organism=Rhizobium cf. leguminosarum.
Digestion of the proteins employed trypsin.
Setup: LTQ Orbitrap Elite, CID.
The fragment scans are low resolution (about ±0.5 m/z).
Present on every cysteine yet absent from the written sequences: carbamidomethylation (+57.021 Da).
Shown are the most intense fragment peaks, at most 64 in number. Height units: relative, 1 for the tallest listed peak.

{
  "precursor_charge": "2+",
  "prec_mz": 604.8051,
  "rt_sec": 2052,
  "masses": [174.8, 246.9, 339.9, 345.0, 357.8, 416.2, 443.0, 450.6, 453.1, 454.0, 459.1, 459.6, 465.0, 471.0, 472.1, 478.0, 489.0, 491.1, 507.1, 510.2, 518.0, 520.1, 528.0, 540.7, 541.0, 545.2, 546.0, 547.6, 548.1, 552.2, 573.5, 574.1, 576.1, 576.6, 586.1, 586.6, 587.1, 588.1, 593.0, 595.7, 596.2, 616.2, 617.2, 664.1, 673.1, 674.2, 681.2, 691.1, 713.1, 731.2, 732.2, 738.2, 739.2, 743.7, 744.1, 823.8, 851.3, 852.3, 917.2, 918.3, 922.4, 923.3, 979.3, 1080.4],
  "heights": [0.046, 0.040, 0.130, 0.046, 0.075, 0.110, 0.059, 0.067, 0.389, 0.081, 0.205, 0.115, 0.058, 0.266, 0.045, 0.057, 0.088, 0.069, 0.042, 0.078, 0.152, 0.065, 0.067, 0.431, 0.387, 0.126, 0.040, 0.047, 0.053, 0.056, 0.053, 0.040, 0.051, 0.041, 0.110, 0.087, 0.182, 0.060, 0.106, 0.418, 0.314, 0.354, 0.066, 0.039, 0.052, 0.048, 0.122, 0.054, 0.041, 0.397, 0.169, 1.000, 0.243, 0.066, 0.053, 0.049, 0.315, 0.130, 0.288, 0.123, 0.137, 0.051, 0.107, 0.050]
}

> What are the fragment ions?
{"416.2": "y3", "459.1": "y7^2", "478.0": "b4", "540.7": "y8^2", "545.2": "y4", "546.0": "y4 iso1", "593.0": "b5", "595.7": "precursor-H2O^2", "616.2": "y5", "617.2": "y5 iso1", "664.1": "b6", "731.2": "y6", "732.2": "y6 iso1", "917.2": "y7", "918.3": "y7 iso1", "1080.4": "y8"}

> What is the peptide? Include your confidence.
GAYWDAEIKR (prob. 0.99)